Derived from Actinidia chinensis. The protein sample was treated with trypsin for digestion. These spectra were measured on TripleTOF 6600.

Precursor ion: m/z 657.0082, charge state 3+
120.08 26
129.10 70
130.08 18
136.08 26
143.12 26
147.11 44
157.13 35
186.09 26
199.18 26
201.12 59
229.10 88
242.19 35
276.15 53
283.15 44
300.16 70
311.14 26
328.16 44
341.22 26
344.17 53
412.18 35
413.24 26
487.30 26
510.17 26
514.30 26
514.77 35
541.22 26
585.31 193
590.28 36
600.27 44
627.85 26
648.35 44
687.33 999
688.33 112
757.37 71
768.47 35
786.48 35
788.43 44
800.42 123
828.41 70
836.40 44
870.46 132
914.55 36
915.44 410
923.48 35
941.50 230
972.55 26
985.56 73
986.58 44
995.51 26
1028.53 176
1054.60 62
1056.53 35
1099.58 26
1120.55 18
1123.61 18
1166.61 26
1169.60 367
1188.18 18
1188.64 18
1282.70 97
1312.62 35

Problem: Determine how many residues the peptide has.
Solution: Number of residues: 18.

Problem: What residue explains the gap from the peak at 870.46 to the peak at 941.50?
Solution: Delta = 71.04; match: alanine (A) (residue mass 71.04).

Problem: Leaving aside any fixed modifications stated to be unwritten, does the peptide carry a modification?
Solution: No modification to report.

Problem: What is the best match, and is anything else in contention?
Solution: {"IKDGLDDLALDIPNAEEK": 0.99}

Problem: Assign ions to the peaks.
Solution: 687.33 [y6], 915.44 [y8], 1169.60 [b11], 941.50 [b9], 585.31 [b11^2], 1028.53 [y9], 870.46 [b8], 800.42 [y7], 1282.70 [b12], 757.37 [b7], 129.10 [y1-18], 276.15 [y2], 344.17 [y6^2], 147.11 [y1], 590.28 [y5], 242.19 [b2], 412.18 [int PNAE], 514.77 [y9^2], 923.48 [b9-18], 186.09 [int NA], 541.22 [int PNAEE], 1099.58 [y10]

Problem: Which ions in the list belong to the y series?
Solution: y1, y2, y5, y6, y7, y8, y9 and y10.